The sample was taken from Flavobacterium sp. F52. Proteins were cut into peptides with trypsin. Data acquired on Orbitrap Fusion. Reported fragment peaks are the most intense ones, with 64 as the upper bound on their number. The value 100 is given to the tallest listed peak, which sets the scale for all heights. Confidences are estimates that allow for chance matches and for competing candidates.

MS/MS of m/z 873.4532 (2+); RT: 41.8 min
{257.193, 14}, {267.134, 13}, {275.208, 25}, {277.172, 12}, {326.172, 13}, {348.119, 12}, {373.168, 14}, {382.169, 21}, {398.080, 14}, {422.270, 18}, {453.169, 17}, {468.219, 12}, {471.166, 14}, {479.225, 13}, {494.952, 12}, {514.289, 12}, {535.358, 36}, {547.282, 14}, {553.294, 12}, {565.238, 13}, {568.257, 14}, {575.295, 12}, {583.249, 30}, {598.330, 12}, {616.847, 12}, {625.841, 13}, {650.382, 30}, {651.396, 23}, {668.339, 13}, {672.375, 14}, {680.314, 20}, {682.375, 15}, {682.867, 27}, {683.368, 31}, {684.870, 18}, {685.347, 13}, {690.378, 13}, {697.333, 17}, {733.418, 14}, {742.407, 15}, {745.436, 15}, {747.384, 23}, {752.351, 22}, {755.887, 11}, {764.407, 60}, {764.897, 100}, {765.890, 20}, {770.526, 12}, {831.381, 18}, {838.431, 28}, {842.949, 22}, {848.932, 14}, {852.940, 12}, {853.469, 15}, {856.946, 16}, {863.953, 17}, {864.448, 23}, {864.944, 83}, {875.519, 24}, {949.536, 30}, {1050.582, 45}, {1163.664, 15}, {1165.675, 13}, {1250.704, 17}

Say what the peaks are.
m/z 275.208: y(2)+
m/z 382.169: b(3)+
m/z 422.270: y(3)+
m/z 535.358: y(4)+
m/z 565.238: b(5)-H2O+
m/z 583.249: b(5)+
m/z 616.847: y(11)-H2O++
m/z 650.382: y(5)+
m/z 682.867: y(12)++
m/z 683.368: y(12)++ iso1
m/z 755.887: y(13)-NH3++
m/z 764.407: y(13)++
m/z 864.448: precursor-H2O++
m/z 864.944: precursor-NH3++
m/z 949.536: y(8)+
m/z 1050.582: y(9)+
m/z 1163.664: y(10)+
m/z 1250.704: y(11)+

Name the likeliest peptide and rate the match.
AFYNSLTEAVDLFKK 0.99

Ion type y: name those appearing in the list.
y2, y3, y4, y5, y8, y9, y10, y11, y12 and y13.

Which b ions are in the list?
b3 and b5.

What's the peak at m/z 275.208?
The peak at m/z 275.208 belongs to y(2)+, i.e. the last 2 residues (KK), charge 1+.